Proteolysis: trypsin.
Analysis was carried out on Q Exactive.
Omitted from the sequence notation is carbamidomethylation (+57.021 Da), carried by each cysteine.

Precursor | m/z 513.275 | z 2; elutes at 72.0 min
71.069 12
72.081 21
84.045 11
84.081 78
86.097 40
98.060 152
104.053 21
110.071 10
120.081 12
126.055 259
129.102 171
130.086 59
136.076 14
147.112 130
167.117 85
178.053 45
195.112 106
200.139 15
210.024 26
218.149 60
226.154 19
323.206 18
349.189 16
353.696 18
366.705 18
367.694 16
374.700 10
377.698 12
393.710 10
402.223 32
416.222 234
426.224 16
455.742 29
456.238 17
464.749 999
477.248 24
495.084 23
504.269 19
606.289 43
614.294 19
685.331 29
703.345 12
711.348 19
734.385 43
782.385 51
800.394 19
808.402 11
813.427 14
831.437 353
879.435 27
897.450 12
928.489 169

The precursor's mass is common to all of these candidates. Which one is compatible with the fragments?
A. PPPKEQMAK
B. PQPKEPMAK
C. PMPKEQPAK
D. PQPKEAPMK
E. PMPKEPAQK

PPPKEQMAK, choice A. Per candidate, the matched b and y ions number 14 for A, 7 for B, 7 for C, 5 for D and 4 for E.

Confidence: 0.99
Peak identities: 84.045 -> immonium E-H2O, 84.081 -> immonium K-NH3, 104.053 -> immonium M, 129.102 -> y1-H2O, 130.086 -> y1-NH3, 147.112 -> y1, 167.117 -> a2, 195.112 -> b2, 200.139 -> y2-H2O, 218.149 -> y2, 226.154 -> internal PK, 323.206 -> internal PPK, 349.189 -> y3, 367.694 -> y6²⁺, 416.222 -> y7²⁺, 455.742 -> y8-H2O²⁺, 456.238 -> y8-NH3²⁺, 464.749 -> y8²⁺, 477.248 -> y4, 504.269 -> precursor-H2O²⁺, 606.289 -> y5, 614.294 -> internal PKEQM, 685.331 -> internal PKEQMA, 711.348 -> internal PPKEQM, 734.385 -> y6, 808.402 -> b7, 813.427 -> y7-H2O, 831.437 -> y7, 879.435 -> b8, 928.489 -> y8